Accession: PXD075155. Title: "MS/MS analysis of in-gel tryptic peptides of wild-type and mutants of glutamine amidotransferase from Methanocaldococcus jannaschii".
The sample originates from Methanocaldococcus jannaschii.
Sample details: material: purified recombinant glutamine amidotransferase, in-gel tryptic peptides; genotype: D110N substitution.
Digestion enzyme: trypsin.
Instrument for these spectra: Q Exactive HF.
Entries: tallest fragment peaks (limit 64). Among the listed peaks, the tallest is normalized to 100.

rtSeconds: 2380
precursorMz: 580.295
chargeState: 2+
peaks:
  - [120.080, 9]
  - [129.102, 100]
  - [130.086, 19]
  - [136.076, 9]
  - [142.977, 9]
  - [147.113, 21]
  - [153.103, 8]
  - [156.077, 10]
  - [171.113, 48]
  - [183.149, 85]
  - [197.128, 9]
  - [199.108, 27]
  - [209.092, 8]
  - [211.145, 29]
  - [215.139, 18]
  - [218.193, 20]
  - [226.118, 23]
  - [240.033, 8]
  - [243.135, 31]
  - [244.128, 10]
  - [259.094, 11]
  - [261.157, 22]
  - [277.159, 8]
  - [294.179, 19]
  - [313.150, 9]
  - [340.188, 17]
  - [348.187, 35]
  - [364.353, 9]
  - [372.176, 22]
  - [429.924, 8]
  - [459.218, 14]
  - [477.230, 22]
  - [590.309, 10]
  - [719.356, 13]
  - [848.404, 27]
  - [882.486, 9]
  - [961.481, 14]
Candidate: TPLEEIESNK
Confidence: 99%
Modified residues: none | Molecular formula: C49H82N12O20 | Monoisotopic mass: 1158.5768 Da | Matched intensity: 57% | Source protein: GMP synthase [glutamine-hydrolyzing] subunit A (guaAA, Q58970) | Position in protein: 33-42 | Protein's organism: Methanocaldococcus jannaschii | Order not shown by the fragments: T1-P2
Fragment ions:
m/z 147.113: y1
m/z 261.157: y2
m/z 348.187: y3
m/z 477.230: y4
m/z 590.309: y5
m/z 719.356: y6
m/z 848.404: y7
m/z 961.481: y8
m/z 199.108: b2
m/z 129.102: y1-H2O
m/z 130.086: y1-NH3
m/z 244.128: y2-NH3
m/z 459.218: y4-H2O
m/z 294.179: b3-H2O
m/z 171.113: a2
m/z 340.188: int. PLE
m/z 372.176: int. LEE